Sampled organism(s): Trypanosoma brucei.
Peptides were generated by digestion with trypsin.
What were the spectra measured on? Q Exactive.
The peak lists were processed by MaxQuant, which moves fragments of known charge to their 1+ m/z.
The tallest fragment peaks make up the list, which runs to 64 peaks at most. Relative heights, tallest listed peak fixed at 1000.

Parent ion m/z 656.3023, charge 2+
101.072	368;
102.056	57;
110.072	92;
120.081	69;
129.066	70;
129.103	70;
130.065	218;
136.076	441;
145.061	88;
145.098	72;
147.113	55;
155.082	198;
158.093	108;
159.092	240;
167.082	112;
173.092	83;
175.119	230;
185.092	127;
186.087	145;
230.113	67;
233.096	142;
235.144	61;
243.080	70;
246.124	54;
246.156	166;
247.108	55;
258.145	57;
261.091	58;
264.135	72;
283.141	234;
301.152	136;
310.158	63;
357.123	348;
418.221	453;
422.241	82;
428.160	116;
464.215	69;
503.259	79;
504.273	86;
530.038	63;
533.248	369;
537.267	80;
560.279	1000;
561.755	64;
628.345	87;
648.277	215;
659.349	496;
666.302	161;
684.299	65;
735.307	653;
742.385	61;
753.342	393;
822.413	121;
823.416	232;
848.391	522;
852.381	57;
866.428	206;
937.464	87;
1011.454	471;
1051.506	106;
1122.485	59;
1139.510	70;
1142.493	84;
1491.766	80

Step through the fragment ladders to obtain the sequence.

For the precursor at m/z 656.3023 in charge state 2+, the neutral mass is 1310.590 Da.

y ladder, starting at 19.018 for water plus a proton, read from the C-terminus:
y1 175.119: +156.101 = R
y3 418.221: +243.102 = maybe D + K, or D + Q, or E + N, or G + W; order not shown
y4 533.248: +115.027 = a mass that would fit D
y5 648.277: +115.029 = D
y6 735.307: +87.030 = S
y7 848.391: +113.084 = L/I
y8 1011.454: +163.063 = Y
y9 1139.510: +128.056 = Q
The last y ion falls 172.09 short of MH+, which corresponds to maybe A + T; order not shown

From a start of one proton (1.007), the b ions read from the N-terminal end:
b2 173.092: +172.085 = maybe A + T; order not shown
b3 301.152: +128.060 = Q
b4 464.215: +163.063 = Y

Reading, N- to C-terminus: {172.085}QYLSD{115.027}{243.102}R (unresolved stretches are given as masses). L stands for leucine or isoleucine, which have the same mass.

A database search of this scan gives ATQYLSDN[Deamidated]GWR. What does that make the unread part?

172.085: AT, 172.085 by calculation
115.027: N[Deamidated], 115.027 by calculation
243.102: GW, 243.101 by calculation
Calculated mass 1310.589 Da; observed 1310.590 Da.

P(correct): 99%
Ions assigned: Q immonium (101.07) | Y immonium (136.08) | a2 (145.10) | b2-H2O (155.08) | y1-NH3 (158.09) | W immonium (159.09) | b2 (173.09) | y1 (175.12) | internal-TQ (230.11) | b3-H2O (283.14) | b3 (301.15) | y3 (418.22) | b4 (464.22) | y4 (533.25) | y5 (648.28) | y6 (735.31) | y7 (848.39) | y8 (1011.45) | y9-NH3 (1122.49) | y9 (1139.51)